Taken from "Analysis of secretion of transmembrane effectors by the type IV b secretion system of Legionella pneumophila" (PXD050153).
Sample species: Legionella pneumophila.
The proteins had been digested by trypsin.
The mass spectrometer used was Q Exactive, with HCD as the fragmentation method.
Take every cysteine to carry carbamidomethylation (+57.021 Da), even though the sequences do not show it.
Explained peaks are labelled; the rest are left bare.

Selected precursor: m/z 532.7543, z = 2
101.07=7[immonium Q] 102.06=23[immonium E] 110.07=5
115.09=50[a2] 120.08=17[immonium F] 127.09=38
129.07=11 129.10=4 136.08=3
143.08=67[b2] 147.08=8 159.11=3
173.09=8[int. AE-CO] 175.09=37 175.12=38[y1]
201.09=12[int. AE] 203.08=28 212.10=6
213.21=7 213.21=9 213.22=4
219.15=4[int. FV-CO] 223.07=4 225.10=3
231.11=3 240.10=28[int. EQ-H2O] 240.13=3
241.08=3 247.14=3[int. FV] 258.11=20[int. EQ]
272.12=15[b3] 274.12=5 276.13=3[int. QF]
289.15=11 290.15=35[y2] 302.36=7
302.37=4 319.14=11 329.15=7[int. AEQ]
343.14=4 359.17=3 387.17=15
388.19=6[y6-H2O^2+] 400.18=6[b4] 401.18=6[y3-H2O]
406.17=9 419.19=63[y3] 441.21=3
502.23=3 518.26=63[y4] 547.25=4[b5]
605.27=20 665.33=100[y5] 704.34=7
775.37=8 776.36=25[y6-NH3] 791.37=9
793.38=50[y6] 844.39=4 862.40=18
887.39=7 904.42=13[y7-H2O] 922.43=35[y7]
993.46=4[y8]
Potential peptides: {"AAEQFVEDR": "99%"}
Mods: none
Precursor mass error: +0.6 ppm
Explained intensity: 68%
Precursor neutral mass: 1063.494 Da
Stretches of unproven order: none